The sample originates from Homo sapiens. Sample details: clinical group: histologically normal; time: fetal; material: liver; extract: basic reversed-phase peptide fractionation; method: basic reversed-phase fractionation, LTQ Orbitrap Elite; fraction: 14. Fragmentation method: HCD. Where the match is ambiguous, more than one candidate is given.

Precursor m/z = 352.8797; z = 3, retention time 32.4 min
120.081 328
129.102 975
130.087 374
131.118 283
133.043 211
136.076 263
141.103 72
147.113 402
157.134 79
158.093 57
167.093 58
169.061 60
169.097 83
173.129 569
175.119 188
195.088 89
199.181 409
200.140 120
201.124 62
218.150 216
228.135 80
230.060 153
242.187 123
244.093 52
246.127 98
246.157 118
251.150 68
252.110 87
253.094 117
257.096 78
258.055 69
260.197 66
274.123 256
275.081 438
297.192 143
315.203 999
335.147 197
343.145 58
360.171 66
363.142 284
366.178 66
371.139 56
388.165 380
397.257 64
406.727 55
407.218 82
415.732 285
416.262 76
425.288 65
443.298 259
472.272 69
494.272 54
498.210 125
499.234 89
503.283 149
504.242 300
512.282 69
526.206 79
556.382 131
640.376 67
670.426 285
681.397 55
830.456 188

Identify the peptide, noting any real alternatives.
{"LLC(+57.02)NLKPAK": "confident"}

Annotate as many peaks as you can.
129.102: y1-H2O, 130.087: y1-NH3, 133.043: immonium C(cam), 147.113: y1, 199.181: a2, 200.140: y2-H2O, 201.124: y2-NH3, 218.150: y2, 297.192: y3-H2O, 315.203: y3, 388.165: LC(+57.02)N internal, 407.218: y7-NH3 2+, 415.732: y7 2+, 425.288: y4-H2O, 443.298: y4, 472.272: y8 2+, 556.382: y5, 670.426: y6, 830.456: y7

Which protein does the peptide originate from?
Aminoacyl tRNA synthase complex-interacting multifunctional protein 1 (AIMP1, Q12904), residues 209 to 217.

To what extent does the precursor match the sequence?
Referenced to the computed m/z of 352.8793, the error is +1.1 ppm.

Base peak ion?
The peak at m/z 315.203 is the ion y3, which here means the last 3 residues (PAK), charge 1+.